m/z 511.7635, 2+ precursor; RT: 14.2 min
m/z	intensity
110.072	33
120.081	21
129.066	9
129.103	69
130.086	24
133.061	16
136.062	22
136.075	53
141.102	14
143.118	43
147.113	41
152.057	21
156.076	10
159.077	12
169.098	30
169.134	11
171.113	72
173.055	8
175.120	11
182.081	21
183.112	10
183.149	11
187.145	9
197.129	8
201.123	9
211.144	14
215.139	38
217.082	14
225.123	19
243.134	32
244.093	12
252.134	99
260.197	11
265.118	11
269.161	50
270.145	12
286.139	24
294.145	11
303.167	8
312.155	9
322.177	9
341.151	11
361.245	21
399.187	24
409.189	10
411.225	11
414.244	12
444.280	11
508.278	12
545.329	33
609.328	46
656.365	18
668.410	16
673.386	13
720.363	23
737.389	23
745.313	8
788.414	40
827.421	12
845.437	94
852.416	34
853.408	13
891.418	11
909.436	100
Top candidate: LGDQTM(+15.99)TLK 0.99
Modified residues: oxidation on M6
Formula: C42H75N11O16S
Matched intensity: 48%
Bond coverage: 8 of 8
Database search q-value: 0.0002
Measured neutral mass: 1021.512 Da
Order taken from the database: none
Labelled peaks: 129.103 is y(1)-H2O; 130.086 is y(1)-NH3; 143.118 is a(2); 147.113 is y(1); 171.113 is b(2); 260.197 is y(2); 286.139 is b(3); 361.245 is y(3); 444.280 is y(4)-CH4SO; 508.278 is y(4); 545.329 is y(5)-CH4SO; 609.328 is y(5); 673.386 is y(6)-CH4SO; 720.363 is y(6)-NH3; 737.389 is y(6); 745.313 is b(7)-H2O; 788.414 is y(7)-CH4SO; 845.437 is y(8)-CH4SO; 852.416 is y(7); 891.418 is y(8)-H2O; 909.436 is y(8)

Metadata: Proteins were digested with trypsin. Instrument used: Q Exactive. Fragmentation used: HCD.